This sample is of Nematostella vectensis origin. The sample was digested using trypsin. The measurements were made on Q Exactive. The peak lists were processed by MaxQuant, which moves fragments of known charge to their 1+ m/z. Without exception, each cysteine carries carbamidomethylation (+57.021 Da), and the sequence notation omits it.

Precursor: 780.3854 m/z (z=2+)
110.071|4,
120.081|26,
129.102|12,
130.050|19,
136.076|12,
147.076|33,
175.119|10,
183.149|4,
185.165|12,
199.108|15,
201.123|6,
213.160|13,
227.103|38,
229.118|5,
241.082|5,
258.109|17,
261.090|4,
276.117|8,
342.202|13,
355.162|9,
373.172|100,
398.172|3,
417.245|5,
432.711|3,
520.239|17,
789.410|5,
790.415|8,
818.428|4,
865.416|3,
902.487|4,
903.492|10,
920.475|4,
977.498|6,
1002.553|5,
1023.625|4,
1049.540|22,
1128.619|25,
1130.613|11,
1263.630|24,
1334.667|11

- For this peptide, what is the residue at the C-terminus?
  Q = glutamine.

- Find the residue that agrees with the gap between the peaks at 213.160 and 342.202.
  That is a gap of 129.042, so it matches glutamate (E) (residue mass 129.043).

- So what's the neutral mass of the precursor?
  Evaluating 2 × (m/z − 1.00728) gives 1558.756 Da.

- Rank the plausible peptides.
  IVELSTSYFFPEQ
Match probability: 0.99

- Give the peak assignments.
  {"imm(F)": 120.081, "y1-NH3": 130.050, "imm(Y)": 136.076, "y1": 147.076, "a2": 185.165, "int PE-CO": 199.108, "int LS": 201.123, "b2": 213.160, "int PE": 227.103, "int VE": 229.118, "y2-H2O": 258.109, "y2": 276.117, "b3": 342.202, "y3-H2O": 355.162, "y3": 373.172, "int SYF": 398.172, "y4": 520.239}

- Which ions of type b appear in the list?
  b2 and b3.